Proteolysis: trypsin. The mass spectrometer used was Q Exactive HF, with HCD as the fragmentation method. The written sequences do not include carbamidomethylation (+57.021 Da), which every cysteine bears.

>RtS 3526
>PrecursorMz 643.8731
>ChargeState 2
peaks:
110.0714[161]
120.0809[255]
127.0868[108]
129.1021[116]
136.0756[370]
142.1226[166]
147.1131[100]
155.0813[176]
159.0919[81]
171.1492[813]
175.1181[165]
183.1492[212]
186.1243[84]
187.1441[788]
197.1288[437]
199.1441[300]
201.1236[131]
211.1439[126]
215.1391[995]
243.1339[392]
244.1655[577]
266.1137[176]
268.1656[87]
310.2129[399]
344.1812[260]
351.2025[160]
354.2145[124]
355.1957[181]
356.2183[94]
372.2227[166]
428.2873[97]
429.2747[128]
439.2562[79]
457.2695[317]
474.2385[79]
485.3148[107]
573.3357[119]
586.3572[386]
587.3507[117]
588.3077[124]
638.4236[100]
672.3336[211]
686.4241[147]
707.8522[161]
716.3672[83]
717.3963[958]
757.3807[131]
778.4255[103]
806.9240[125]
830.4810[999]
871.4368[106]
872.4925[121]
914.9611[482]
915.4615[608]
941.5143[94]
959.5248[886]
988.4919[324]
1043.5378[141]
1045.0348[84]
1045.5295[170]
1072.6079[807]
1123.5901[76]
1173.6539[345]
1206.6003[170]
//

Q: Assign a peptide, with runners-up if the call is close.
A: ITLEIMTLQPK [very strong, 99%]

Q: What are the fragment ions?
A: {"129.1021": "y1-H2O", "147.1131": "y1", "187.1441": "a2", "197.1288": "b2-H2O", "215.1391": "b2", "243.1339": "internal-LE", "244.1655": "y2", "310.2129": "b3-H2O", "344.1812": "internal-TLE", "354.2145": "y3-H2O", "355.1957": "y3-NH3", "356.2183": "internal-LEI", "372.2227": "y3", "439.2562": "b4-H2O", "457.2695": "b4", "474.2385": "internal-MTLQ", "586.3572": "y5", "717.3963": "y6", "830.4810": "y7", "941.5143": "y8-H2O", "959.5248": "y8", "1072.6079": "y9", "1173.6539": "y10"}

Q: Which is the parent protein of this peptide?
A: Flotillin (FLOT2, A0A8D3DN53), residues 92 to 102.